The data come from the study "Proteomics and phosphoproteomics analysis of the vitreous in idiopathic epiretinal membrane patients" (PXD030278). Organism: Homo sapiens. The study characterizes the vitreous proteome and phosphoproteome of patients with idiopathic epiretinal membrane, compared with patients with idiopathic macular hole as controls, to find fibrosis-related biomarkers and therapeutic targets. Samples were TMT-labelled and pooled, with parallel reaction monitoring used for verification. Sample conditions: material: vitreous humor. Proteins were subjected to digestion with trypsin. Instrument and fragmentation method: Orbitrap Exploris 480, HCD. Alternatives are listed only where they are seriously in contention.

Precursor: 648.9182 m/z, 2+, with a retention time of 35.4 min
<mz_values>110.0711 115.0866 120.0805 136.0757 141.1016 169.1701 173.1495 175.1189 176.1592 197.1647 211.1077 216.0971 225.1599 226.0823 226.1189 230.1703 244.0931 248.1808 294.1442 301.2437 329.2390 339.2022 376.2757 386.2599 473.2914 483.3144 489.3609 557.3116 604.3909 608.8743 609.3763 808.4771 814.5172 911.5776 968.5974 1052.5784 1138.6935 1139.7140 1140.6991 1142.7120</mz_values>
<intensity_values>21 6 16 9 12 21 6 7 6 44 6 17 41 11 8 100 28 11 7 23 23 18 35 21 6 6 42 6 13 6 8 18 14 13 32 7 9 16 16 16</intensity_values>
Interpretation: (tmt)-VGPPLDIK(tmt)
Match confidence: very high, 99%
Other contenders: -
Calculated mass: 1295.8219 Da | Share of listed intensity explained: 47% | Bonds covered: 6 of 7 | Precursor neutral mass: 1295.822 Da | Order taken from the database: P4-L5
Fragment annotation: intact tag at 230.17, a1 at 301.24, b1 at 329.24, y1 at 376.28, b2 at 386.26, b3 at 483.31, y2 at 489.36, y3 at 604.39, b6 at 808.48, y5 at 814.52, y6 at 911.58, y7 at 968.60